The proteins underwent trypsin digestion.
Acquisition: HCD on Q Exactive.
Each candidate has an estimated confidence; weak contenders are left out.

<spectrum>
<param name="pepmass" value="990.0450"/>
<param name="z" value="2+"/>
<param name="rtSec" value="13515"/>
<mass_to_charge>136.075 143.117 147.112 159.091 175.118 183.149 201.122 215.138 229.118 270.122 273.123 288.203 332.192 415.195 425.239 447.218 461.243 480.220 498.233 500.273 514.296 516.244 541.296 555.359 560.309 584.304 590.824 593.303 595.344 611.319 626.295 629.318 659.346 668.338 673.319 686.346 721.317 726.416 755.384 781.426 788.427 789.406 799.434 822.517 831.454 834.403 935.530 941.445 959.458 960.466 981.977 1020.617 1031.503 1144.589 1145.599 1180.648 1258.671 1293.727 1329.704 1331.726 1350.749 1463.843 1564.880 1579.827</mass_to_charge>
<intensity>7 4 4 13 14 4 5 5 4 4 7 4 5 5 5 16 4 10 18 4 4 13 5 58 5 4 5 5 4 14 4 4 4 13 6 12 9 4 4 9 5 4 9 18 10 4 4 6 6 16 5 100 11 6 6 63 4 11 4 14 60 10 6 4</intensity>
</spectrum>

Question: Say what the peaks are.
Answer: [(175.118, "y1 +R"), (288.203, "y2 +I"), (555.359, "y5 +PGL"), (822.517, "y8 +PAV"), (1020.617, "y10 +PT"), (1180.648, "y11 +C[+57.0215]"), (590.824, "y11^2"), (1293.727, "y12 +L"), (1350.749, "y13 +G"), (1463.843, "y14 +L"), (1564.880, "y15 +T"), (229.118, "b2 +EV"), (415.195, "b3 +W"), (516.244, "b4 +T"), (629.318, "b5 +L"), (686.346, "b6 +G"), (799.434, "b7 +L"), (959.458, "b8 +C[+57.0215]"), (498.233, "b4-H2O"), (611.319, "b5-H2O"), (668.338, "b6-H2O"), (781.426, "b7-H2O"), (941.445, "b8-H2O"), (201.122, "a2"), (215.138, "TL internal"), (159.091, "imm W")]

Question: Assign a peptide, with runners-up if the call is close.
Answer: EVWTLGLC[+57.0215]PTPAVPGLIR
Assignment confidence: 99%